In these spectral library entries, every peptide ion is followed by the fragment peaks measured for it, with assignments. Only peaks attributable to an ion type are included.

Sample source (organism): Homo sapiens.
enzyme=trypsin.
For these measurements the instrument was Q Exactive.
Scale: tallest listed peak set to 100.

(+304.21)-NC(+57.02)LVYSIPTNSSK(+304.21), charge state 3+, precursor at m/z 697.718
305.2134 | 4 = tag ion;
400.1829 | 6 = int. PTNS;
451.3190 | 18 = y1;
538.3534 | 13 = y2;
579.2856 | 13 = b2;
625.3825 | 10 = y3;
692.3705 | 45 = b3;
739.4262 | 14 = y4;
791.4409 | 49 = b4;
840.4720 | 12 = y5;
920.5023 | 13 = y6-NH3;
937.5271 | 100 = y6;
954.5024 | 11 = b5;
1023.5226 | 58 = b6-H2O;
1041.5322 | 16 = b6;
1136.6094 | 15 = b7-H2O
P(correct): 0.99

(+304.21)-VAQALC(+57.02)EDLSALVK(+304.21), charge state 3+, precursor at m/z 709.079
290.0821 | 9 = int. C(+57.02)E;
405.1074 | 25 = int. C(+57.02)ED;
451.3192 | 71 = y1;
475.3219 | 7 = b2;
550.3880 | 63 = y2;
603.3766 | 14 = b3;
663.4701 | 32 = y3;
674.4136 | 39 = b4;
787.4978 | 100 = b5;
821.5396 | 11 = y5;
1191.5985 | 45 = b8
P(correct): 0.99

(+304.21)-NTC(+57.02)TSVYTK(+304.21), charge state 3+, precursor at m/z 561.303
305.2128 | 6 = tag ion;
419.2547 | 11 = b1;
451.3177 | 66 = y1;
502.2914 | 4 = b2-H2O;
520.3031 | 27 = b2;
534.3546 | 3 = y2-H2O;
552.3646 | 83 = y2;
652.3368 | 4 = a3;
680.3315 | 25 = b3;
697.4169 | 20 = y3-H2O;
715.4269 | 100 = y3;
763.3695 | 6 = b4-H2O;
781.3795 | 15 = b4;
814.4955 | 9 = y4;
850.4001 | 74 = b5-H2O;
868.4110 | 35 = b5;
949.4698 | 10 = b6-H2O;
967.4805 | 27 = b6
P(correct): 0.90